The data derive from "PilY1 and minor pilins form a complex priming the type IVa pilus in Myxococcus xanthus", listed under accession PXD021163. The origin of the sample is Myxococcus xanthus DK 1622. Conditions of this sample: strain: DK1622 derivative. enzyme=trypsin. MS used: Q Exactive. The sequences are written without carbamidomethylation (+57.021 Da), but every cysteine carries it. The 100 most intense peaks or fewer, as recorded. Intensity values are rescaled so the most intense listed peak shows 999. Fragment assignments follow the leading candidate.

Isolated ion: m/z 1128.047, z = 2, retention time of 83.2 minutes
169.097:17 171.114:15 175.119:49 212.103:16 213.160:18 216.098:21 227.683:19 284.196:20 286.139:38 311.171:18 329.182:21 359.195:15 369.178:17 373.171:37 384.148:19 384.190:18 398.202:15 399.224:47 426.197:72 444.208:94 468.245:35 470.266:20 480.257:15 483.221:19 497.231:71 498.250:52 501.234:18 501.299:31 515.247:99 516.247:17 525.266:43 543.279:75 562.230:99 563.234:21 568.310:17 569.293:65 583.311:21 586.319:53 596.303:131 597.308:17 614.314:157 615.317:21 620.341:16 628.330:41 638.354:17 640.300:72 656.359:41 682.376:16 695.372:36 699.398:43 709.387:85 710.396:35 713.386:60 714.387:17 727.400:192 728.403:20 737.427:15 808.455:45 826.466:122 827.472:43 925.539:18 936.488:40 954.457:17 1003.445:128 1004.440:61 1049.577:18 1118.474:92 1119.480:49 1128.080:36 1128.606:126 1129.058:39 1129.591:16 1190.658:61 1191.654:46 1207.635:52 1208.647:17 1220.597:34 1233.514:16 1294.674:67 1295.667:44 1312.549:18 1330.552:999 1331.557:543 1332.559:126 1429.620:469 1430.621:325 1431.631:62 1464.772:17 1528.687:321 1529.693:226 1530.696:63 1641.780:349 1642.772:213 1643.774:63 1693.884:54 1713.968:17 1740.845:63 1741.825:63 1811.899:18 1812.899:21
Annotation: y1 +R 175.119, y6 640.300, y9 +YAE 1003.445, y10 +D 1118.474, y11 +D 1233.514, y12 +P 1330.552, y13 +V 1429.620, y14 +V 1528.687, y15 +L 1641.780, y16 +V 1740.845, y17 +A 1811.899, b3 +AGS 216.098, b4 +L 329.182, b5 +D 444.208, b6 +A 515.247, b7 +V 614.314, b8 +L 727.400, b9 +V 826.466, b10 +V 925.539, y12-H2O 1312.549, b4-H2O 311.171, b5-H2O 426.197, b6-H2O 497.231, b7-H2O 596.303, b8-H2O 709.387, b9-H2O 808.455, a7 586.319, int(AV) 171.114, int(VL) 213.160, int(AVL) 284.196, int(DAV) 286.139, int(GSLD) 373.171, int(LDAV) 399.224, b6 13C 516.247, b7-H2O 13C 597.308, b7 13C 615.317, b8-H2O 13C 710.396, b8 13C 728.403, b9 13C 827.472, y10 13C 1119.480, y12 13C 1331.557, y12 13C2 1332.559, y13 13C 1430.621, y13 13C2 1431.631, y14 13C 1529.693, y14 13C2 1530.696, y15 13C 1642.772, y15 13C2 1643.774, y17 13C 1812.899
Best candidate: AGSLDAVLVVPDDYAESYSAGR
How sure: near certain, 99%
Competing matches: -
Elemental formula: C98H151N25O36
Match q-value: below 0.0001
Protein: Sodium ABC transporter, permease protein (MXAN_6826, Q1CXD0)
Neutral mass: 2254.079 Da
Residues whose order the peaks leave open: A1-S3, Y14-E16, S17-G21